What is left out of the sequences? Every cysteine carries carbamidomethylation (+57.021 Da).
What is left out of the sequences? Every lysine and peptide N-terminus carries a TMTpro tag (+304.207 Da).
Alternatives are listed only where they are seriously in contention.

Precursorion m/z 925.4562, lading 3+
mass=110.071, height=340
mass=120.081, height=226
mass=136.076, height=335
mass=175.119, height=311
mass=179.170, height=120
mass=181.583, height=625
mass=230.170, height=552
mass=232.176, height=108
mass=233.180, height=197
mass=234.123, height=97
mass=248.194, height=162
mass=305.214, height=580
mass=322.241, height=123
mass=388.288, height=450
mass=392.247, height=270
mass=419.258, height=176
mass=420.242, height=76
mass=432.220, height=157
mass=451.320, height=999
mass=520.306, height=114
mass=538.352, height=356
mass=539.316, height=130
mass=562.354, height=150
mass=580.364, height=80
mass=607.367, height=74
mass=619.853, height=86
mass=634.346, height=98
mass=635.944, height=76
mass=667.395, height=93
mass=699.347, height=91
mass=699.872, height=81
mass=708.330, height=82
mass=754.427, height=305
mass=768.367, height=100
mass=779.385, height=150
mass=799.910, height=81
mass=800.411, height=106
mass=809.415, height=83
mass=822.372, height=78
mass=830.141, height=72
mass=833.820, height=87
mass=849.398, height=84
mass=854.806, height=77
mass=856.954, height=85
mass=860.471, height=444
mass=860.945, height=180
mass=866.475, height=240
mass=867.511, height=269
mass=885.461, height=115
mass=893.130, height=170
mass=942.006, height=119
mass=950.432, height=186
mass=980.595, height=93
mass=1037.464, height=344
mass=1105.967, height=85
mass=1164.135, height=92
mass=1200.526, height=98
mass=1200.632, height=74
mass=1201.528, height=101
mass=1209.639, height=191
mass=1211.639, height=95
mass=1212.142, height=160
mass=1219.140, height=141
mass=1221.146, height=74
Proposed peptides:
1. SFCS(ph)EKS(ph)AEILSESK, 99%
Modifications: phosphorylation on S4 and phosphorylation on S7 | Formula: C95[13C]21H193N21[15N]6O43P2S | Calculated monoisotopic mass: 2773.3468 Da | Precursor mass error: -0.0 ppm | Intensity explained: 29% | From protein: Uncharacterized protein (PF3D7_0932000, C0H583) | Taxon: Plasmodium falciparum | Precursor neutral mass: 2773.347 Da
Peak assignments: 451.320 y1; 538.352 y2; 667.395 y3; 754.427 y4; 867.511 y5; 980.595 y6; 392.247 b1; 539.316 b2; 699.347 b3; 768.367 b4-H3PO4; 120.081 imm. F; 305.214 intact tag

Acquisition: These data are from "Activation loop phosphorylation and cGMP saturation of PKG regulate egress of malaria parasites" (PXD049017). Organism of origin: Plasmodium falciparum 3D7. Sample details: strain: 3D7; material: schizonts; treatment: compound 2 for 2 h then washout for 15 min; extract: phosphopeptides (SMOAC TiO2 and Fe-NTA), high pH reversed-phase fraction; tmt mix: PKG-GFP control, pkg T695A and pkg T695E lines (rapamycin treated), 3 biological x 2 technical replicates; fraction: 4. Proteolysis: trypsin. For these measurements the instrument was Orbitrap Eclipse and fragmentation was done by HCD.